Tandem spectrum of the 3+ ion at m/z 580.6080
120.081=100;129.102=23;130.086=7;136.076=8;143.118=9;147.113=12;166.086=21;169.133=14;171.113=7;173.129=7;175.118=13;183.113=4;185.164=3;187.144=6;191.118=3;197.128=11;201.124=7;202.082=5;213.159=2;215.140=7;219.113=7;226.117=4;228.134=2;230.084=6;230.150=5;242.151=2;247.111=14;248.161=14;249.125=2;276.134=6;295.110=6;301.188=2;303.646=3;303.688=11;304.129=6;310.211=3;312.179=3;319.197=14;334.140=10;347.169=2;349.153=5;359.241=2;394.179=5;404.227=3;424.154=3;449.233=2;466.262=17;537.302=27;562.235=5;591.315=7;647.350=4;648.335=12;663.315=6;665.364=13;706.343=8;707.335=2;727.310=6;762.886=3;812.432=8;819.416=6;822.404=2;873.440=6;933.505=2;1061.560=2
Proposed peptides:
1) VM(ox)FEGFSNFQAFATK | confident, 99%
Modifications: oxidation on M2; Formula: C81H114N18O23S; Calculated mass: 1738.8025 Da; Matched intensity: 62%; Precursor neutral mass: 1738.802 Da; Order not shown by the fragments: V1-M2, E4-F6, S7-N8
Explained peaks: 120.081 is F immonium; 537.302 is y5; 129.102 is y1-H2O; 466.262 is y4; 248.161 is y2; 319.197 is y3; 247.111 is b2; 665.364 is y6; 648.335 is y6-NH3; 147.113 is y1; 334.140 is int(FEG); 812.432 is y7; 130.086 is y1-NH3; 219.113 is a2; 276.134 is int(FQ); 295.110 is int(M(ox)F); 727.310 is b6; 663.315 is b6-CH4SO; 202.082 is int(SN); 349.153 is int(FSN); 562.235 is b5-H2O; 394.179 is b3; 230.150 is y2-H2O; 183.113 is b2-CH4SO; 647.350 is y6-H2O; 424.154 is int(M(ox)FE); 347.169 is int(FQA); 301.188 is y3-H2O

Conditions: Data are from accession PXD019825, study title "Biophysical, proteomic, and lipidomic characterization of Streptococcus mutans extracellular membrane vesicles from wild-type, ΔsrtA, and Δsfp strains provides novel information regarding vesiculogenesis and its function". The sample originates from Streptococcus mutans serotype C. The sample: material: cytoplasmic membrane; medium: Terleckyj defined medium; genotype: wild type. Proteins were subjected to digestion with trypsin. Instrument for these spectra: Q Exactive HF.